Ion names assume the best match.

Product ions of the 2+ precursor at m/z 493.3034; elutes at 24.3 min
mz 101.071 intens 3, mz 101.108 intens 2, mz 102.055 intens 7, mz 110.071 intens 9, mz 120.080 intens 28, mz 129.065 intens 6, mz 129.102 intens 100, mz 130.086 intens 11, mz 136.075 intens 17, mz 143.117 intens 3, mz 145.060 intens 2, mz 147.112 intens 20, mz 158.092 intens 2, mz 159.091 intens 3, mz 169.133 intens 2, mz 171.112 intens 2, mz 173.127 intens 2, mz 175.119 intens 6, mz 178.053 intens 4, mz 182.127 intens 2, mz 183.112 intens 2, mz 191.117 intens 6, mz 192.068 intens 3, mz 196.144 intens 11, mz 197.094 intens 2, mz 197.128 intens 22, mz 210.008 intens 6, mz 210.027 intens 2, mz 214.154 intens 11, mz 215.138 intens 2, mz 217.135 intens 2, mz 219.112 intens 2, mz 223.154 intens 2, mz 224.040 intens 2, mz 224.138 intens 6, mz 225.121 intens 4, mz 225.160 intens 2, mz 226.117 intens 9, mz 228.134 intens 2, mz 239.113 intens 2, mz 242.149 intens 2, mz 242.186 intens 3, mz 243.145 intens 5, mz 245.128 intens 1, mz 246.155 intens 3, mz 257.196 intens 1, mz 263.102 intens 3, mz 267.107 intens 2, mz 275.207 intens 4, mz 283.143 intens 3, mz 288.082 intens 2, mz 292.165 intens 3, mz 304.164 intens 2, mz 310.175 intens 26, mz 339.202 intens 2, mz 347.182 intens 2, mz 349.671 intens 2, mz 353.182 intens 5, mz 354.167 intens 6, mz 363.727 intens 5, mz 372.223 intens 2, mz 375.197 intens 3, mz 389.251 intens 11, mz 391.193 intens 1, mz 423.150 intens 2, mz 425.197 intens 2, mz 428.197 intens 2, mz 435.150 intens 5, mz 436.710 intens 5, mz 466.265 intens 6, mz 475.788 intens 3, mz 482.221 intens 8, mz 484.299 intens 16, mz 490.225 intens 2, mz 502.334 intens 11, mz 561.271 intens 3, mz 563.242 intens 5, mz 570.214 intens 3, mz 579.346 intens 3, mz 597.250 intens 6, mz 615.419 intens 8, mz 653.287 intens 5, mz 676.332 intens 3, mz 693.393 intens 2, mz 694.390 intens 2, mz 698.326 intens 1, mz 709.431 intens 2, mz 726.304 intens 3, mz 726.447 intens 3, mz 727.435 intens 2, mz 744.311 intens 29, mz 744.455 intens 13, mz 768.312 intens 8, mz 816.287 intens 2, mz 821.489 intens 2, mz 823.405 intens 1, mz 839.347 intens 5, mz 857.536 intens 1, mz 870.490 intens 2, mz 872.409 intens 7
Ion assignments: 101.071 -> a1, 101.108 -> K immonium, 102.055 -> E immonium, 129.102 -> y1-H2O, 130.086 -> y1-NH3, 147.112 -> y1, 214.154 -> a2, 224.138 -> b2-H2O, 225.121 -> b2-NH3, 242.149 -> b2, 257.196 -> y2-H2O, 275.207 -> y2, 353.182 -> b3-H2O, 354.167 -> b3-NH3, 363.727 -> y6-H2O 2+, 372.223 -> y3-NH3, 389.251 -> y3, 466.265 -> b4-H2O, 484.299 -> prec-H2O 2+, 502.334 -> y4, 579.346 -> b5-H2O, 615.419 -> y5, 693.393 -> b6-H2O, 726.447 -> y6-H2O, 727.435 -> y6-NH3, 744.455 -> y6, 821.489 -> b7-H2O, 857.536 -> y7
Potential peptides:
1. QIELLNKK (prob. 99%)
PTMs: none | Elemental formula: C44H80N12O13 | Monoisotopic mass: 984.5968 Da | Precursor error: -4.6 ppm | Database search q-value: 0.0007
Further peaks fit a co-eluting peptide: FADYDEAR, 2+, precursor 493.71. Ions: 175.119 -> y1, 219.112 -> b2, 246.155 -> y2, 375.197 -> y3, 490.225 -> y4, 653.287 -> y5, 768.312 -> y6, 839.347 -> y7

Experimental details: The proteins were cleaved with trypsin. Measurements were performed with Q Exactive HF as the instrument.